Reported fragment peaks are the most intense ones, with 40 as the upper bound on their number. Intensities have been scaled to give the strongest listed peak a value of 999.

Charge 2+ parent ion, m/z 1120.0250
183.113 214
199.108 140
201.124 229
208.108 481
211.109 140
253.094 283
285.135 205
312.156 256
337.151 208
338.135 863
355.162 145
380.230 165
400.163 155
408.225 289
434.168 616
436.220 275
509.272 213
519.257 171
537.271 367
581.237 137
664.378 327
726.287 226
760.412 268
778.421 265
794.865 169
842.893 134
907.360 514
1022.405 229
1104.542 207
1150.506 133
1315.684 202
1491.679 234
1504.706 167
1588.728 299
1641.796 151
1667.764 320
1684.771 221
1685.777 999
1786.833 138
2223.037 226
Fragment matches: [(434.168, "y_3 +HDY"), (581.237, "y_4 +F"), (907.360, "y_7 +PND"), (1684.771, "y_15"), (842.893, "y_15 2+"), (355.162, "b_3 +QPE"), (208.108, "b_2-H2O"), (337.151, "b_3-H2O"), (338.135, "b_3-NH3"), (436.220, "b_4-H2O"), (537.271, "b_5-H2O"), (1641.796, "b_16-NH3"), (183.113, "int VT-H2O"), (199.108, "int TP"), (201.124, "int VT"), (253.094, "int HD"), (285.135, "int FH"), (400.163, "int DFH"), (408.225, "int PPGGV"), (726.287, "int PNDFHD")]
Assignment: QPEVTPPGGVQKNPNDFHDY 0.90
Monoisotopic mass: 2238.0342 Da
Error: +0.6 ppm
Cleavages seen: 5 of 19
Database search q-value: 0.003
Protein: Large ribosomal subunit protein bL9m (mrpl-9, Q95X39)
Location: 30-49
Protein's organism: Caenorhabditis elegans
Order taken from the database: Q1-E3, V4-T5, P6-N13, P14-D16, H18-Y20

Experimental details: The sample comes from Caenorhabditis elegans. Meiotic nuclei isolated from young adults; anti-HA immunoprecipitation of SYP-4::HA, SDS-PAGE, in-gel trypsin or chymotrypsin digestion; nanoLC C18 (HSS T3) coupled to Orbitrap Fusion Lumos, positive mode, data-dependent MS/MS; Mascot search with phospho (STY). Experimental condition: strain: syp-4::ha(ie29); gfp::cosa-1(meIs8); genotype: HA-tagged SYP-4, GFP-tagged COSA-1; material: meiotic nuclei from germline; time: young adult (48 hours after L1); medium: peptone-enriched nematode growth medium with E. coli OP50; treatment: bait: anti-HA antibody (SYP-4::HA); extract: anti-HA immunoprecipitation, in-gel digestion. Digestion protease: chymotrypsin.